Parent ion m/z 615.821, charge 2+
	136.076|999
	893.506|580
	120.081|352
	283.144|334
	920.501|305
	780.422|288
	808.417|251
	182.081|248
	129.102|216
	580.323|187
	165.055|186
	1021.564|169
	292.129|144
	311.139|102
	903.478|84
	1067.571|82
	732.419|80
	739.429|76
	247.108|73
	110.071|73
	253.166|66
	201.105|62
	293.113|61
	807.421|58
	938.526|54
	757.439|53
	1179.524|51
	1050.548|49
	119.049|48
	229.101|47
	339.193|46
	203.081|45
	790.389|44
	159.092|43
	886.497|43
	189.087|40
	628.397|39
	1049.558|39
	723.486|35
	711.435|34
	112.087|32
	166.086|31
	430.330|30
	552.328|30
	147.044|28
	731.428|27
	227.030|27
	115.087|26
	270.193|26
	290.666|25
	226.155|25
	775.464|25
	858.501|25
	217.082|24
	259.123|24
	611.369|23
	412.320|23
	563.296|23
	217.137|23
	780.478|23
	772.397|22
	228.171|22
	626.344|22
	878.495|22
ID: YFLRPMLQY
Confidence: confident
Elemental formula: C60H87N13O13S; Theoretical neutral mass: 1229.6267 Da; Intensity explained: 63%; Backbone bonds with an ion: 7 of 8; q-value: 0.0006; Source protein: Importin-5 (IPO5, O00410); Organism: Homo sapiens; Neutral mass: 1229.627 Da
Fragment assignments:
mz,ion
136.076,imm. Y
120.081,imm. F
283.144,a2
920.501,y7
780.422,a6
808.417,b6
182.081,y1
580.323,b4
1021.564,a8
292.129,y2-18
311.139,b2
1067.571,y8
201.105,int PM-28
293.113,y2-17
807.421,y6
1050.548,y8-17
229.101,int PM
339.193,b5^2
790.389,y6-17
1049.558,b8
112.087,imm. R-17
552.328,a4
270.193,int LR
290.666,b4^2
563.296,b4-17

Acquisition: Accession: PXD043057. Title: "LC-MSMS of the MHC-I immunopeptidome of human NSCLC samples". The material is from Homo sapiens. Experimental condition: material: lung tumor tissue; clinical group: non-small cell lung carcinoma; extract: MHC class I immunoprecipitation (W6/32), eluted peptides. Protease treatment was omitted before the peptides were measured. Recorded on orbitrap.